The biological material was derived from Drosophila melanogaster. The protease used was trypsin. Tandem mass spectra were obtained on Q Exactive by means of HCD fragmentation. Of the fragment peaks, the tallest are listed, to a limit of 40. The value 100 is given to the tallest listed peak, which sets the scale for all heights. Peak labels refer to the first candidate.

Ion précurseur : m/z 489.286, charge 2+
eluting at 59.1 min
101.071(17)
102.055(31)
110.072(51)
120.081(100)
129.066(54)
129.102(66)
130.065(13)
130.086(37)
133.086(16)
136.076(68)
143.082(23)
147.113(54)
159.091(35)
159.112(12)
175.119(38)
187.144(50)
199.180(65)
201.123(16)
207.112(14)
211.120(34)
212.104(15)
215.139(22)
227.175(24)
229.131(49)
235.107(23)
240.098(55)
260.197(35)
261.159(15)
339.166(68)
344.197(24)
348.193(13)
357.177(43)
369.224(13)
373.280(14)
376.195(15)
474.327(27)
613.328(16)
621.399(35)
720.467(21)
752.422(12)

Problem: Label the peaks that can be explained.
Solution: 101.071 is Q immonium; 102.055 is a(1); 120.081 is F immonium; 129.102 is y(1)-H2O; 130.086 is y(1)-NH3; 147.113 is y(1); 240.098 is b(2)-H2O; 260.197 is y(2); 339.166 is b(3)-H2O; 348.193 is VFT internal; 357.177 is b(3); 373.280 is y(3); 474.327 is y(4); 621.399 is y(5); 720.467 is y(6)

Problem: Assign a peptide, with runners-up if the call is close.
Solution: EQVFTLIK 99%

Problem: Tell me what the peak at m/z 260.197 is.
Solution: That peak, m/z 260.197, is y(2): the last 2 residues (IK), charge 1+.

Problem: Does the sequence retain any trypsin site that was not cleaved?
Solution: No.

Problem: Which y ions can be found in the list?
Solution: y1, y2, y3, y4, y5 and y6.

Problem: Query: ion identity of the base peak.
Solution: Ion: F immonium. m/z: 120.081. Corresponds to the immonium ion of phenylalanine.